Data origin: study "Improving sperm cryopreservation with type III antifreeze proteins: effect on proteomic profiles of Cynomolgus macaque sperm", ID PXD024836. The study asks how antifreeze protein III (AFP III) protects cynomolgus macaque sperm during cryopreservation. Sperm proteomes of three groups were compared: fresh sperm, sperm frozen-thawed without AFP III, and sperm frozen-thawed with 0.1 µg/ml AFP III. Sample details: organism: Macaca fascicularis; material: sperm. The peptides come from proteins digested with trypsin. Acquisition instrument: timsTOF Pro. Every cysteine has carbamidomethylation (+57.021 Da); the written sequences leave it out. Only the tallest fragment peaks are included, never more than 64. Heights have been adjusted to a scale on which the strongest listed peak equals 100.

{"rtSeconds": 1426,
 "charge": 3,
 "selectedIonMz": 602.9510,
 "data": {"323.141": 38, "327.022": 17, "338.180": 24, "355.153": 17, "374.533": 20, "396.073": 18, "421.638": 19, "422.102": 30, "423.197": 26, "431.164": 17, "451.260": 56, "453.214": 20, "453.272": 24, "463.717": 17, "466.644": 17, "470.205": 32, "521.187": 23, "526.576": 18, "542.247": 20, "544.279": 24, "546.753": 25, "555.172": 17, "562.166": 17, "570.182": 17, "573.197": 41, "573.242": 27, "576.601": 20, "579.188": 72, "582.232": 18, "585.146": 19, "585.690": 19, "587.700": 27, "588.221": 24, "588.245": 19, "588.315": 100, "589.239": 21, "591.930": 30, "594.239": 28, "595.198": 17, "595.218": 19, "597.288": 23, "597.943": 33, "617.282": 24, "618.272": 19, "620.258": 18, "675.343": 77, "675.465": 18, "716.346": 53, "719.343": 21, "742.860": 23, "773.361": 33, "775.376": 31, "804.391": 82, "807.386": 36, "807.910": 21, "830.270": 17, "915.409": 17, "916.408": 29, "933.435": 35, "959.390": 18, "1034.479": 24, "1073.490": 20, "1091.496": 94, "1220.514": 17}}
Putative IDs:
1) GHQFFVGTEESHIYR - 0.99
Formula: C82H115N23O24; Calculated mass: 1805.8485 Da; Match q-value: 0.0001; Termini: one end was not made by the enzyme
What each peak is: b3 (323.141), y2 (338.180), QFF internal (423.197), y3 (451.260), b4 (470.205), y4 (588.315), precursor-NH3(3+) (597.288), b5 (617.282), y5 (675.343), b6 (716.346), y12(2+) (742.860), b7 (773.361), y6 (804.391), y7-H2O (915.409), y7-NH3 (916.408), y7 (933.435), y8 (1034.479), y9-H2O (1073.490), y9 (1091.496)